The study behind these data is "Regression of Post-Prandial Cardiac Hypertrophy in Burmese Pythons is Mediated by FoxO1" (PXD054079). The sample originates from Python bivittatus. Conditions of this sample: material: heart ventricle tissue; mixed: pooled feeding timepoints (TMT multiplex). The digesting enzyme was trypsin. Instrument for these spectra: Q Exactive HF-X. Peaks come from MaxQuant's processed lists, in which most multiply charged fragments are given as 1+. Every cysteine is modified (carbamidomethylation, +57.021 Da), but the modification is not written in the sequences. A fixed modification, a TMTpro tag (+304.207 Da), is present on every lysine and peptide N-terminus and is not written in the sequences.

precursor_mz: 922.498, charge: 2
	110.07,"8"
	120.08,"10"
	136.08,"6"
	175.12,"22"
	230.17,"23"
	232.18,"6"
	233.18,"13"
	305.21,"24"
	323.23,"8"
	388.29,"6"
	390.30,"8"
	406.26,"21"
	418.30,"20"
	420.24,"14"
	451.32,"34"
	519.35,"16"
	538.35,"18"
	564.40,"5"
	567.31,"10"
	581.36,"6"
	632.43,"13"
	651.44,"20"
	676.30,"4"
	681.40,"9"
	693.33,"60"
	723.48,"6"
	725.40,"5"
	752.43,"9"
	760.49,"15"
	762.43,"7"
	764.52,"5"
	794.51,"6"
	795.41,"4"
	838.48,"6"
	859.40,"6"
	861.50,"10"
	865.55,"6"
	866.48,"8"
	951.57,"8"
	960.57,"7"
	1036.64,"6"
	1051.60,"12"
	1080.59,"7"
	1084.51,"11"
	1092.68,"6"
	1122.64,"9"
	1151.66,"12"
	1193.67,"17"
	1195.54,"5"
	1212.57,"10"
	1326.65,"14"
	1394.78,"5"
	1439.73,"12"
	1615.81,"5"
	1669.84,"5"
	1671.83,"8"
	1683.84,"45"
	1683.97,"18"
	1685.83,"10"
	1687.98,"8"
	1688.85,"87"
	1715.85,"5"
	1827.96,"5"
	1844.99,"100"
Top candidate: TIIQYIDNQFER (prob. 99%)
Mods: only the fixed ones
Matched intensity: 26%
Peak labels: 175.12: y1+ +R, 693.33: y5+, 1084.51: y8+ +YID, 1212.57: y9+ +Q, 406.26: b1+ +T, 519.35: b2+ +I, 632.43: b3+ +I, 760.49: b4+ +Q, 1036.64: b6+ +YI, 1151.66: b7+ +D, 676.30: y5-NH3+, 1195.54: y9-NH3+, 120.08: F immonium, 136.08: Y immonium, 305.21: whole tag